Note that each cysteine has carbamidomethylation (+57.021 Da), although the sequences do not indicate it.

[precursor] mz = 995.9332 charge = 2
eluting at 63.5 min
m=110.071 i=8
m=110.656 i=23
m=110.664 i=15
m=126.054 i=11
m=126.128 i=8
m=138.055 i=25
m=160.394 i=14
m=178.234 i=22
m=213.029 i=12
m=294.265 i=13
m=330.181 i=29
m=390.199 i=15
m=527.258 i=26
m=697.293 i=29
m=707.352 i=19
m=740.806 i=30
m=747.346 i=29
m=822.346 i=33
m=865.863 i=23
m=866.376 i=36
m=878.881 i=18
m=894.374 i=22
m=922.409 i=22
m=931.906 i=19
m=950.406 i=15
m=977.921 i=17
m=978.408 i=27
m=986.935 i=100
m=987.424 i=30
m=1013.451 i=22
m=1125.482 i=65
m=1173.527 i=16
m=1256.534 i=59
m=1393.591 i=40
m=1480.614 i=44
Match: FSIYSHMFCAGYHEGGK (firm)
Chemical formula: C90H123N23O25S2
Theoretical neutral mass: 1989.8502 Da
Backbone bonds with an ion: 13 of 16
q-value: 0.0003
Observed mass: 1989.852 Da
Assignments:
prec-18^2+	986.94
y10	1125.48
y11	1256.53
y13	1480.61
y12	1393.59
b7	866.38
y14^2+	822.35
y13^2+	740.81
prec-17^2+	987.42
y12^2+	697.29
y7	747.35
b3-18	330.18
y9	978.41
y5	527.26
b14^2+	865.86
b15^2+	894.37
b8	1013.45
y16^2+	922.41
y15^2+	878.88
y4	390.20
immonium H	110.07

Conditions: Digestion was done with trypsin. The measurements used Orbitrap Fusion Lumos as the mass spectrometer and HCD for fragmentation.